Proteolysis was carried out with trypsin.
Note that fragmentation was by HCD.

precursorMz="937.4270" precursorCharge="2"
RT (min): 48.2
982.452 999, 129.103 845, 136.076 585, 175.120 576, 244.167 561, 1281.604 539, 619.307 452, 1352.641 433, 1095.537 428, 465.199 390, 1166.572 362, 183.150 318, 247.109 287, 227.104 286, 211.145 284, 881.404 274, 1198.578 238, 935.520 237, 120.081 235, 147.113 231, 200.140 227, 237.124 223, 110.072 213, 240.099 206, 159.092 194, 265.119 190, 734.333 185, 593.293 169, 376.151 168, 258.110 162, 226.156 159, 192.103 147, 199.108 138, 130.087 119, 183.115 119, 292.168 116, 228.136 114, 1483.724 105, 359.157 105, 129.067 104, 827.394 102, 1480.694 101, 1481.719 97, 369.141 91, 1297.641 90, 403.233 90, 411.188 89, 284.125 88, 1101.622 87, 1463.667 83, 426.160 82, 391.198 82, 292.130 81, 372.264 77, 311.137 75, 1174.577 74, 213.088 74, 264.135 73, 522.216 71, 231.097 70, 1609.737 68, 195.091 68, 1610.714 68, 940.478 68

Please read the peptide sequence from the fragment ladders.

Precursor at m/z 937.4270 and 2+, hence neutral mass 1872.839 Da.

y series, C-terminal residue first, counted from water plus a proton (19.018):
y1 175.120: +156.102 = R
y3 403.233: +228.113 = a gap consistent with D + L/I, or E + V, or M + P
y5 619.307: +216.074 = a gap consistent with C + L/I, or D + T, or E + S
y6 734.333: +115.026 = D
y7 881.404: +147.071 = F
y8 982.452: +101.048 = T
y9 1095.537: +113.085 = L/I
y10 1166.572: +71.035 = A
y11 1281.604: +115.032 = D
y12 1352.641: +71.037 = A
y13 1480.694: +128.053 = Q
y14 1609.737: +129.043 = E
What is left from the last y ion to MH+: 264.11 = a gap consistent with T + Y

b series from the N-terminal end, starting value H+ (1.007):
b2 265.119: +264.112 = a gap consistent with T + Y
b4 522.216: +257.097 = a gap consistent with A + W, or E + Q

Putting the steps together: <264.112>EQADALTFD<216.074><228.113>R. This is not a full sequence. Each L may be isoleucine.

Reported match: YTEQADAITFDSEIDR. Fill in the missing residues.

- YT: calculated 264.111, observed 264.112
- SE: calculated 216.075, observed 216.074
- ID: calculated 228.111, observed 228.113
Peptide mass: 1872.838 Da (calculated).

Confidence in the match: near certain, 99%
Interpreted peaks: 175.12 y1 | 403.23 y3 | 619.31 y5 | 734.33 y6 | 881.40 y7 | 982.45 y8 | 1095.54 y9 | 1166.57 y10 | 1281.60 y11 | 1352.64 y12 | 1480.69 y13 | 1609.74 y14 | 265.12 b2 | 522.22 b4 | 1463.67 y13-NH3 | 247.11 b2-H2O | 376.15 b3-H2O | 237.12 a2 | 213.09 int(TE-H2O) | 231.10 int(TE) | 240.10 int(EQ-H2O) | 258.11 int(EQ) | 359.16 int(TEQ) | 120.08 imm(F) | 136.08 imm(Y)
Probably mixed in: QYVWVGEANSSTYTIR/2 at m/z 937.46, with 292.13 b2 | 391.20 b3 | 1198.58 y11 | 1297.64 y12 | 1483.72 y13